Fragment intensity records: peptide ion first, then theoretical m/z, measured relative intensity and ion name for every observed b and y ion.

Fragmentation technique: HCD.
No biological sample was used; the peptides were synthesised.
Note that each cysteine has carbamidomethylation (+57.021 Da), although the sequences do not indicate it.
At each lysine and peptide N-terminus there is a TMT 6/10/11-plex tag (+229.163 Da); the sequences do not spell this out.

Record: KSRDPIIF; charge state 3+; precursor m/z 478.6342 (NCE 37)
166.086	39	y1
279.170	17	y2
294.218	3	b1++
337.734	3	b2++
392.254	6	y3
415.784	19	b3++
473.298	100	b4++
489.307	6	y4
521.824	36	b5++
578.366	100	b6++
634.908	16	b7++
1155.725	3	b6

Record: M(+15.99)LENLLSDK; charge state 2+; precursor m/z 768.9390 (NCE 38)
376.276	100	y1
377.206	15	b1
490.290	4	b2
491.303	17	y2
578.335	31	y3
619.332	3	b3
691.419	21	y4
733.375	4	b4
804.503	8	y5
846.459	3	b5
918.546	9	y6
959.543	1	b6
1047.588	6	y7
1160.672	7	y8

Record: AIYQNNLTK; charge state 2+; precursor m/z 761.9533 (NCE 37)
301.207	100	b1
376.276	41	y1
414.291	67	b2
477.323	32	y2
577.355	25	b3
590.407	12	y3
704.450	11	y4
705.413	15	b4
818.493	14	y5
819.456	12	b5
933.499	10	b6
946.552	8	y6
1046.583	5	b7
1109.615	13	y7
1147.631	4	b8
1222.699	5	y8

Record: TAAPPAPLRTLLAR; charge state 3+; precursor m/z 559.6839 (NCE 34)
175.119	49	y1
246.156	4	y2
287.190	2	y5++
331.218	12	b1
359.240	3	y3
365.240	6	y6++
402.255	15	b2
470.309	8	y8++
473.292	100	b3
552.840	11	b9++
554.353	21	y10++
570.345	7	b4
573.372	15	y5
602.880	33	y11++
638.398	16	y12++
659.906	14	b11++
673.917	26	y13++
716.448	25	b12++
738.435	27	b6
751.966	44	b13++

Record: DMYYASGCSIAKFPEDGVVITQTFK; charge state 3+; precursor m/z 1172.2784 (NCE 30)
345.197	32	b1
376.276	31	y1
476.238	16	b2
523.344	17	y2
624.392	19	y3
639.301	26	b3
752.450	14	y4
802.364	21	b4
853.498	32	y5
873.401	19	b5
903.452	93	b12++
960.433	13	b6
966.582	22	y6
976.986	100	b13++
1034.098	9	y14++
1065.651	21	y7
1069.617	14	y15++
1090.034	9	b15++
1126.159	4	y16++
1147.547	81	b16++
1169.675	7	y17++
1176.058	7	b17++
1177.486	5	b8
1221.740	41	y9
1225.592	23	b18++
1264.518	7	b9
1275.126	15	b19++
1278.201	10	y19++
1321.717	7	y20++
1331.668	13	b20++
1336.767	8	y10
1357.235	11	y21++
1377.602	7	b10
1438.767	6	y22++
1448.639	6	b11
1562.863	30	y12
1585.819	7	y24++
1709.931	8	y13

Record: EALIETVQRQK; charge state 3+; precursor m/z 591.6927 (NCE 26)
359.213	11	b1
376.276	11	y1
494.809	100	y6++
504.334	22	y2
543.334	11	b3
635.372	11	b9++
656.418	11	b4
699.401	11	b10++
707.933	33	y10++
785.461	44	b5

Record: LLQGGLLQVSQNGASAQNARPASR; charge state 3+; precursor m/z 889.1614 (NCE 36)
175.119	44	y1
262.151	5	y2
293.675	4	y5++
329.193	6	y6++
343.254	79	b1
430.241	75	y4
450.244	5	y8++
456.338	44	b2
529.279	4	y10++
584.397	37	b3
586.342	4	y5
593.308	9	y12++
641.418	9	b4
650.329	7	y13++
698.440	51	b5
714.359	4	y14++
757.875	13	y15++
771.422	5	y7
807.409	15	y16++
811.524	100	b6
871.438	19	y17++
924.608	54	b7
927.980	10	y18++
970.518	6	y9
1013.033	9	y20++
1041.544	44	y21++
1052.667	44	b8
1057.550	8	y10
1105.573	29	y22++
1118.622	13	b20++
1151.735	20	b9
1162.115	49	y23++
1185.608	11	y12
1238.767	11	b10
1246.183	24	b23++
1366.826	7	b11